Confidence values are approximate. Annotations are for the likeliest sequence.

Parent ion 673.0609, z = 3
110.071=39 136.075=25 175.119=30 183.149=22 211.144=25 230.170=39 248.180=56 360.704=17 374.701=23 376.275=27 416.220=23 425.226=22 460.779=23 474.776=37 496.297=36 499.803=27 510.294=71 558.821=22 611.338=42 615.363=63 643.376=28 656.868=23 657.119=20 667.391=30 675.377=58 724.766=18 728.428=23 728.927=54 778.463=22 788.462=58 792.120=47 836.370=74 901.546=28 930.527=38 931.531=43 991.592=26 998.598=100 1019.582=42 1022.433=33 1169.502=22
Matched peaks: 175.12 y1 +R, 675.38 y6, 788.46 y7 +I, 901.55 y8 +L, 998.60 y9 +P, 499.80 y9^2+, 474.78 b7^2+, 1019.58 b8 +A, 510.29 b8^2+, 558.82 b9^2+ +P, 615.36 b10^2+ +L, 728.93 b12^2+ +IN, 778.46 b13^2+ +V, 930.53 b7-H2O, 991.59 a8, 667.39 parent-NH3^3+, 183.15 int(PL-CO), 211.14 int(PL), 230.17 cleaved tag, 931.53 b7-H2O isotope
Suggested sequence: [+229.1629]-ERPPPAAAPLINVLSSR, probability 99%
Modified residues: a TMT 6/10/11-plex tag on the N-terminus; Formula: C87[13C]4H154N25[15N]O25; Precursor mass error: -3.7 ppm; Intensity explained: 57%; Protein match: Putative LAS seventeen-binding protein (CTHT_0044180, G0S914); Protein positions: 198-214; Precursor neutral mass: 2016.161 Da; Order taken from the database: E1-A7, L14-S16

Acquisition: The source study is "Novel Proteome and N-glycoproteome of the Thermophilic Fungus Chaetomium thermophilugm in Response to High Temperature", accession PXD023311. The sample analysed here came from Thermochaetoides thermophila. The proteins had been digested by trypsin. Peptides were fragmented with HCD and the spectra were recorded on Q Exactive Plus.